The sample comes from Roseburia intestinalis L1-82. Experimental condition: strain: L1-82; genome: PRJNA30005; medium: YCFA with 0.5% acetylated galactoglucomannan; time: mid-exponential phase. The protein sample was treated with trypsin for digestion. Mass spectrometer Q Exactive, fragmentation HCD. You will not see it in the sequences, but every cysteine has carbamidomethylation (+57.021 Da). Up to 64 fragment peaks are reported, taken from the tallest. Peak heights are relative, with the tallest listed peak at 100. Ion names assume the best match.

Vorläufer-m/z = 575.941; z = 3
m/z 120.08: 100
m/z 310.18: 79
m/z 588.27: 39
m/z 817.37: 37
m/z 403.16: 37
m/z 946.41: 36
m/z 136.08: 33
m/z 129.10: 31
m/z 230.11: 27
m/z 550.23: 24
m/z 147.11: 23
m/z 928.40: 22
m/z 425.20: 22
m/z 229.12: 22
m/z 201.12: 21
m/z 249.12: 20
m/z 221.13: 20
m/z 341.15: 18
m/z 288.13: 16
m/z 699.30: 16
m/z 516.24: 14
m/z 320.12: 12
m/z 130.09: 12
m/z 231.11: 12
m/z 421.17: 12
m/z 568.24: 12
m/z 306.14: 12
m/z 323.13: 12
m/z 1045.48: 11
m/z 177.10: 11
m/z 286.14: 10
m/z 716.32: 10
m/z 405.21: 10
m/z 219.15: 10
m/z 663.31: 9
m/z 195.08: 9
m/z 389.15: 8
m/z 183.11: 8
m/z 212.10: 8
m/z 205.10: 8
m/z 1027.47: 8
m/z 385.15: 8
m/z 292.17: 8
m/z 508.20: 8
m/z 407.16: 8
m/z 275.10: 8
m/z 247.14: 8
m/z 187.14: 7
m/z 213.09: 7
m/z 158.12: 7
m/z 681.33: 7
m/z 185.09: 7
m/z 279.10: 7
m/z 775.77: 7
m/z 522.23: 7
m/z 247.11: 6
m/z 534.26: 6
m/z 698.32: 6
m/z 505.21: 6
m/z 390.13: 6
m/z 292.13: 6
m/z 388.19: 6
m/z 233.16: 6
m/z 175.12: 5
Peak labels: y1 (147.11), y2 (310.18), y3 (425.20), y4 (588.27), y5 (716.32), y6 (817.37), y7 (946.41), y8 (1045.48), b2 (229.12), b3 (286.14), b5 (534.26), b6 (681.33), y1-H2O (129.10), y1-NH3 (130.09), y2-H2O (292.17), y5-H2O (698.32), y5-NH3 (699.30), y7-H2O (928.40), y8-H2O (1027.47), b5-H2O (516.24), b6-H2O (663.31), a2 (201.12), int GF-CO (177.10), int GF (205.10), int TQ-H2O (212.10), int FV-CO (219.15), int FT-CO (221.13), int TQ (230.11), int FT-H2O (231.11), int FV (247.14), int FT (249.12), int YD (279.10), int GFT-H2O (288.13), int QY (292.13), int GFT (306.14), int N(+0.98)GF (320.12), int QYD (407.16), int N(+0.98)GFT (421.17), int TQYD (508.20), imm F (120.08), imm Y (136.08)
Possible identities: {"IN(+0.98)GFTFVETQYDYK": "98%"}
Mods: deamidation on N2 | Elemental formula: C81H112N16O26 | Share of listed intensity explained: 77% | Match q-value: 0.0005